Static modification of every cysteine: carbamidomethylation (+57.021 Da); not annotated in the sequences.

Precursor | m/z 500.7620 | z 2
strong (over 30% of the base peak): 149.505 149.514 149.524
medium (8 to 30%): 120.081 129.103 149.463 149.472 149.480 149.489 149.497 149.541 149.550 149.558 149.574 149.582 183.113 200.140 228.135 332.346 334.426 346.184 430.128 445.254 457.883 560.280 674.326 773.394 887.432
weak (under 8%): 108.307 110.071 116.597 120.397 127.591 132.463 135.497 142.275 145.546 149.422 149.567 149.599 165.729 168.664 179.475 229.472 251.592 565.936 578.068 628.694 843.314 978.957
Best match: INVNDVGNR, very high
PTMs: none
Theoretical neutral mass: 999.5098 Da
Matched intensity: 21%
Bonds covered: 6 of 8
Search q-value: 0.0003
Protein match: Uncharacterized protein (PBANKA_1317900, A0A509ARN9)
Location: 770-778
Fragment annotation: 346.18 (y3); 445.25 (y4); 560.28 (y5); 674.33 (y6); 773.39 (y7); 887.43 (y8); 228.14 (b2); 200.14 (a2)

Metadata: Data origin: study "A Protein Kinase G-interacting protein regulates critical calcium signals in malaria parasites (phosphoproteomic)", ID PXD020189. Species of origin: Plasmodium berghei ANKA. Recorded for this sample: strain: ANKA. The proteins underwent trypsin digestion. Note that the instrument was Orbitrap Fusion Lumos.